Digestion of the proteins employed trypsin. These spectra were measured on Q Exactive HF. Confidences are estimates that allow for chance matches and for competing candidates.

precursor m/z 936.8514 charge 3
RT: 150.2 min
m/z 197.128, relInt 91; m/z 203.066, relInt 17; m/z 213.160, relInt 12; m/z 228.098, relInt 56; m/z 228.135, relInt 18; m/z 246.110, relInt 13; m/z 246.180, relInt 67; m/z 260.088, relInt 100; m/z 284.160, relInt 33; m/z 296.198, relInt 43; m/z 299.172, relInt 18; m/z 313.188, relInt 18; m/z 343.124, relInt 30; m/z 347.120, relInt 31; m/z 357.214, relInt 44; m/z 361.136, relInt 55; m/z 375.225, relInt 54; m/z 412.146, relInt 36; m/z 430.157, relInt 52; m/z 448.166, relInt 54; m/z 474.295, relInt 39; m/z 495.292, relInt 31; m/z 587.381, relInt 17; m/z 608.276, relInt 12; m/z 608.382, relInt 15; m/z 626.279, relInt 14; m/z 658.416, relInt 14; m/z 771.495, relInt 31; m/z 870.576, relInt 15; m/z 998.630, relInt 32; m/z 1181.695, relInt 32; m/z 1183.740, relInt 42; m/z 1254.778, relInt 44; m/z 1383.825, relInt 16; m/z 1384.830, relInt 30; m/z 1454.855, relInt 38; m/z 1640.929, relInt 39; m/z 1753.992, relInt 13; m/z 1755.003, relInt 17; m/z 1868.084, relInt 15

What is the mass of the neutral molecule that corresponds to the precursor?
The neutral mass is 2807.532 Da, from (m/z − 1.00728) × 3.

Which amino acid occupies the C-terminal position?
K, lysine.

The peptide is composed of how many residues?
Peptide length = 28 residues.

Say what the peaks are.
197.128: int(PV), 203.066: int(DS), 213.160: int(VL), 228.098: b3-H2O, 228.135: int(VQ), 246.110: b3, 246.180: y2, 260.088: int(SGD), 284.160: int(SPV), 296.198: int(PVV), 299.172: int(VQA), 313.188: int(QAL), 343.124: b4-H2O, 347.120: int(SGDS), 357.214: y3-H2O, 361.136: b4, 375.225: y3, 430.157: b5-H2O, 448.166: b5, 474.295: y4, 495.292: int(PVVQA), 587.381: y5, 608.382: int(PVVQAL), 626.279: b7-H2O, 658.416: y6, 771.495: y7, 870.576: y8, 998.630: y9, 1183.740: y11, 1254.778: y12, 1383.825: y13, 1454.855: y14, 1640.929: y16, 1753.992: y17, 1755.003: y17 iso1

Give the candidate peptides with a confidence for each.
1. TSGDSPVVQALIDAAEAGKQVLALVEVK | secure, 99%

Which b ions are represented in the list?
b3, b4 and b5.

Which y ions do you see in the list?
y2, y3, y4, y5, y6, y7, y8, y9, y11, y12, y13, y14, y16 and y17.

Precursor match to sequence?
With a calculated m/z of 936.8500, the error comes to +1.5 ppm.

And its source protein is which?
Polyphosphate kinase (ppk, A0AAJ5V9S4, Microbacterium maritypicum), residues 404 to 431; it is shared, with other genes numbering 1.